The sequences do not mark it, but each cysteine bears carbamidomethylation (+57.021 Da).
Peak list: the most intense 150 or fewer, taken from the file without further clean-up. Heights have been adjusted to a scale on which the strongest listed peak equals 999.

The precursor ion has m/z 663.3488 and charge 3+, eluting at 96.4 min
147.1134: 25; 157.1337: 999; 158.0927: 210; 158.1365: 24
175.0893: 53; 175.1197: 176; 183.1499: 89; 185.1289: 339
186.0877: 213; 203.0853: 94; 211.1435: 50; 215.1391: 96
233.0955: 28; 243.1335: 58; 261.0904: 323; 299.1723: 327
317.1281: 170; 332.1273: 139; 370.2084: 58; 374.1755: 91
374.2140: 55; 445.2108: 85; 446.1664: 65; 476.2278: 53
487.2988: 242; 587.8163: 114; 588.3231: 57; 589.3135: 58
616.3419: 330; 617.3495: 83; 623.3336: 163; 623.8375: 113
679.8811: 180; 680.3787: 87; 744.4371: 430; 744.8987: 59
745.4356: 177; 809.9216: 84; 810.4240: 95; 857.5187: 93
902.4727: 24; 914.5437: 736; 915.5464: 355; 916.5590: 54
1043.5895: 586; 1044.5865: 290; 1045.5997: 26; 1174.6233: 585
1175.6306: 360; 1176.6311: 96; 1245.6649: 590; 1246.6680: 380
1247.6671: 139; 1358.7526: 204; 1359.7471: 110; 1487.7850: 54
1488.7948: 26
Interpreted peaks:
175.12  y1
374.21  y3
487.30  y4
616.34  y5
744.44  y6
857.52  y7
914.54  y8
1043.59  y9
1174.62  y10
587.82  y10²⁺
1245.66  y11
623.33  y11²⁺
1358.75  y12
679.88  y12²⁺
1487.79  y13
809.92  y14²⁺
902.47  y16²⁺
185.13  b2
299.17  b3
370.21  b4
158.09  y1-NH3
157.13  a2
175.09  int(AM-CO)
186.09  int(NA)
203.09  int(AM)
215.14  int(EL-CO)
233.10  int(ME-CO)
243.13  int(EL)
261.09  int(ME)
317.13  int(NAM)
332.13  int(AME)
374.18  int(MEL)
445.21  int(AMEL)
158.14  a2 13C
588.32  y10²⁺ 13C
617.35  y5 13C
623.84  y11²⁺ 13C
680.38  y12²⁺ 13C
745.44  y6 13C
810.42  y14²⁺ 13C
915.55  y8 13C
1044.59  y9 13C
1175.63  y10 13C
1176.63  y10 13C2
1246.67  y11 13C
1247.67  y11 13C2
1359.75  y12 13C
1488.79  y13 13C
Sequence: AINAMELAMEGLKEIQAR
Probability: 99%
Mods: none
Elemental formula: C84H146N24O27S2
Theoretical neutral mass: 1987.0231 Da
Precursor error: +0.8 ppm
Matched intensity: 96%
Bonds covered: 15 of 17
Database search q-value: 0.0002
Neutral mass: 1987.025 Da
Stretches of unproven order: A1-I2, Q16-A17

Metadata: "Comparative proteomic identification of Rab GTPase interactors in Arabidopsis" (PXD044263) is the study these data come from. Sample from Arabidopsis thaliana. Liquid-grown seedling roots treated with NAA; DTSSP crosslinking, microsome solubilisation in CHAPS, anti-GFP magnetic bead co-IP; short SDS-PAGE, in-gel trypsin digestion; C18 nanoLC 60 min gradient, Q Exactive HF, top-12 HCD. The digesting enzyme was trypsin.